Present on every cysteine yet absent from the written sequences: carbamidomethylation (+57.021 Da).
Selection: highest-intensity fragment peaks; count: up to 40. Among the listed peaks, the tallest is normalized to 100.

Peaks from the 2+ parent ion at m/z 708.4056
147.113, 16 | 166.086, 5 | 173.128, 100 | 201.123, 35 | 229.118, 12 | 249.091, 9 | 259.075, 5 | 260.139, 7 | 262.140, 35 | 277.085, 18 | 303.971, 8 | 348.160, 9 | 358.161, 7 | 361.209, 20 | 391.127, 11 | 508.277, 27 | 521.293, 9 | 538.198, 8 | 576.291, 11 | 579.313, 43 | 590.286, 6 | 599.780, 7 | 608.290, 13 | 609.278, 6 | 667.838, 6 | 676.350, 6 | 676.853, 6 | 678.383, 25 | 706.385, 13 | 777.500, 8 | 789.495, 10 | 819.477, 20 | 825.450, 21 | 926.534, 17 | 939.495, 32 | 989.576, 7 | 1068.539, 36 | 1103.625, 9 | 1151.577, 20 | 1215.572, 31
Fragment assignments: 706.39 y6, 819.48 y7, 989.58 y9, 1103.63 y10
Sequence: IAQNGILGDFIVR
Match confidence: 90%
Other contenders: none
Modified residues: none
Calculated monoisotopic mass: 1414.7932 Da
Mass error: +2.4 ppm
Share of listed intensity explained: 7%
From protein: Inter-alpha-trypsin inhibitor heavy chain H5 (ITIH5, A2VE29)
Species: Bos taurus
Order not fixed by the main ion series: I1-Q3, G5-I6, G8-R13
Probable second peptide in the scan: TVM[Oxidation]ENFVAFVDK, 2+, precursor 708.35. Ions: 147.11 y1, 201.12 b2, 262.14 y2, 348.16 b3, 361.21 y3, 508.28 y4, 579.31 y5, 678.38 y6, 825.45 y7, 939.50 y8, 1068.54 y9, 1215.57 y10

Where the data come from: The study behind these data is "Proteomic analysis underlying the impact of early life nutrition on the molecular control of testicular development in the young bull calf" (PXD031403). Sample origin: Bos taurus. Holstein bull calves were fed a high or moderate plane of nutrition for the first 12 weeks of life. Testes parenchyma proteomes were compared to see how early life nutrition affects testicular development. Sample details: material: testes parenchyma. Proteins were proteolysed with trypsin. Mass spectrometer: Q Exactive. Fragmentation method: HCD.